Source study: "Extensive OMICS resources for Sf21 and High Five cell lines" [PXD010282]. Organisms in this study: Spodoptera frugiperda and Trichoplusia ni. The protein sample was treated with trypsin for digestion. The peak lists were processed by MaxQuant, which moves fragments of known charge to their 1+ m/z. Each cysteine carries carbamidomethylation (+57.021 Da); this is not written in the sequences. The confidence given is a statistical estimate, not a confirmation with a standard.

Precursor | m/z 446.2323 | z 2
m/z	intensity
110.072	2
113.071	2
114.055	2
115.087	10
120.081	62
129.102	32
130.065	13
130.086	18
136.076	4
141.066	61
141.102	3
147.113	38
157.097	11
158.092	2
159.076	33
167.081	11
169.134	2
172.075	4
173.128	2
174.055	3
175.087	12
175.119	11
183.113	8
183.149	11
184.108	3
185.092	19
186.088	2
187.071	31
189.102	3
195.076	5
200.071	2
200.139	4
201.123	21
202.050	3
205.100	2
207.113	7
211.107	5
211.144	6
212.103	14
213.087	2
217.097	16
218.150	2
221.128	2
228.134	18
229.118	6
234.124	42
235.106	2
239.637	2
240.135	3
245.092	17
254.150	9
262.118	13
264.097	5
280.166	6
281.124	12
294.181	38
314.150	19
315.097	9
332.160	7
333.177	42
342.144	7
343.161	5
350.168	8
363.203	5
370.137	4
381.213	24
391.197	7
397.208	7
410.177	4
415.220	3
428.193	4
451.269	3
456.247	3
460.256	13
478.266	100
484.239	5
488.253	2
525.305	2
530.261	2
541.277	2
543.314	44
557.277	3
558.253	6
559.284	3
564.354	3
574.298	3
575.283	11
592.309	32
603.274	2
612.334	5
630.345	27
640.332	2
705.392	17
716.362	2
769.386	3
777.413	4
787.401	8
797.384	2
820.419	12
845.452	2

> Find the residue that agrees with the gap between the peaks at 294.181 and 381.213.
The step is 87.032; serine (S) has residue mass 87.032 and matches it.

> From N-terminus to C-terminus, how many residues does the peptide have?
Residue count: 8.

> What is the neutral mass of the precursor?
First m/z − 1.00728, then × 2: 890.450 Da.

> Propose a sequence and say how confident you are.
ADINPSFK (secure, 99%)

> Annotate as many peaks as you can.
147.113 y1+ +K
294.181 y2+ +F
381.213 y3+ +S
478.266 y4+ +P
239.637 y4++
592.309 y5+ +N
705.392 y6+ +I
820.419 y7+ +D
187.071 b2+ +AD
129.102 y1-H2O+
130.086 y1-NH3+
363.203 y3-H2O+
460.256 y4-H2O+
574.298 y5-H2O+
575.283 y5-NH3+
159.076 a2+
314.150 internal-PSF-H2O
332.160 internal-PSF
343.161 internal-DIN
120.081 imm F